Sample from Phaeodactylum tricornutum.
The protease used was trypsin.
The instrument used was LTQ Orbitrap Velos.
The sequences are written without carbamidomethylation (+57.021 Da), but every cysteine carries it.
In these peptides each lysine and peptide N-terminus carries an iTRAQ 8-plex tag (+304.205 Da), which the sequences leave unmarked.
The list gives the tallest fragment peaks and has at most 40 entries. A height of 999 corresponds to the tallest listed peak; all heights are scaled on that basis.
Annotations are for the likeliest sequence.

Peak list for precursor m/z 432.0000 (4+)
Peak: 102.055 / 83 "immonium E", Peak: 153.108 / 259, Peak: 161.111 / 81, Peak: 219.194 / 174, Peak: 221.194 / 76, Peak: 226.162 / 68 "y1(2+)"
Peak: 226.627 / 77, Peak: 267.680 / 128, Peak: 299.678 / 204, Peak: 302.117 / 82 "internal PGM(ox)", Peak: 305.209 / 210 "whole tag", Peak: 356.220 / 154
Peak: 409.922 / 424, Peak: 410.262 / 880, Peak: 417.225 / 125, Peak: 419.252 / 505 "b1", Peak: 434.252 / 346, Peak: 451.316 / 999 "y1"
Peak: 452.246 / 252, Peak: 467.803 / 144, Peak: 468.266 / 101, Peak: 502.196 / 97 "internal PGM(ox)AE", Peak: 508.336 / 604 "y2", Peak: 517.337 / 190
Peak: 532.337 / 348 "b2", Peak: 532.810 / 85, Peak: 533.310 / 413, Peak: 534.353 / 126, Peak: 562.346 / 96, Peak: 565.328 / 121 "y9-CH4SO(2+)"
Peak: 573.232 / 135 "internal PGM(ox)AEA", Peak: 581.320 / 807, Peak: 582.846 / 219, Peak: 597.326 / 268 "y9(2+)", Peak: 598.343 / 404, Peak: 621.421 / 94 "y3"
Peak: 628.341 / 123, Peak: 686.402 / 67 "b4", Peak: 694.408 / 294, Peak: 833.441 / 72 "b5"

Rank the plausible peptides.
NLPGM(ox)AEALGK (0.99)

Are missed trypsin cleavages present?
Zero missed sites.

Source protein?
Uncharacterized protein (PHATRDRAFT_50441, B7GE47), residues 656 to 666.